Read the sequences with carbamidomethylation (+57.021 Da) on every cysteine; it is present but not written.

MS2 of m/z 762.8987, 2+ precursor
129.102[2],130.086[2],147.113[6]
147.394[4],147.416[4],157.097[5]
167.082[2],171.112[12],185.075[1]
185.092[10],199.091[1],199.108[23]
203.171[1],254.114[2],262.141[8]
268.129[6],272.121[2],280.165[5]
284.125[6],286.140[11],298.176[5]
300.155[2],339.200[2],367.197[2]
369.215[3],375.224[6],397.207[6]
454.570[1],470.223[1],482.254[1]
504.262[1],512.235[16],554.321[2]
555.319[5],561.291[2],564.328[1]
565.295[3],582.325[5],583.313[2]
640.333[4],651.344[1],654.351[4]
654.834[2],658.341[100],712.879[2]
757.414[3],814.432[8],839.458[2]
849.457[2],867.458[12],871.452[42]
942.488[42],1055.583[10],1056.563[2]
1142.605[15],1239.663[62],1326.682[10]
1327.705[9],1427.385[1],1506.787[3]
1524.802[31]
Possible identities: {"TPSPSLAGGVPGELDK": "99%"}
Chemical formula: C66H109N17O24 | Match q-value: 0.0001 | From protein: E3 ubiquitin-protein ligase TRIM33 (LOC113500246, A0A7E5W7Z8) | Protein positions: 760-775 | Species: Trichoplusia ni
Assigned peaks: 147.11 (y1), 262.14 (y2), 375.22 (y3), 504.26 (y4), 561.29 (y5), 658.34 (y6), 757.41 (y7), 814.43 (y8), 871.45 (y9), 942.49 (y10), 1055.58 (y11), 1142.61 (y12), 1239.66 (y13), 1326.68 (y14), 199.11 (b2), 286.14 (b3), 470.22 (b5), 583.31 (b6), 654.35 (b7), 867.46 (b10), 129.10 (y1-18), 130.09 (y1-17), 640.33 (y6-18), 268.13 (b3-18), 565.30 (b6-18), 849.46 (b10-18), 171.11 (a2), 555.32 (a6), 839.46 (a10), 1524.80 (precursor), 157.10 (internal GV), 167.08 (internal PS-18), 185.09 (internal PS), 280.17 (internal PSL-18), 284.13 (internal PGE), 298.18 (internal PSL), 300.16 (internal GEL), 369.22 (internal PSLA), 397.21 (internal PGEL), 512.24 (internal PGELD)

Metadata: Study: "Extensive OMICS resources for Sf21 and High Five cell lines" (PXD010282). The study's record names Spodoptera frugiperda and Trichoplusia ni. Conditions of this sample: strain: High Five; material: cells; extract: tryptic peptides, high pH reversed-phase prefractionated; method: MaxQuant Andromeda peak list, HCD FTMS. The protease used was trypsin. Peaks come from MaxQuant's processed lists, in which most multiply charged fragments are given as 1+.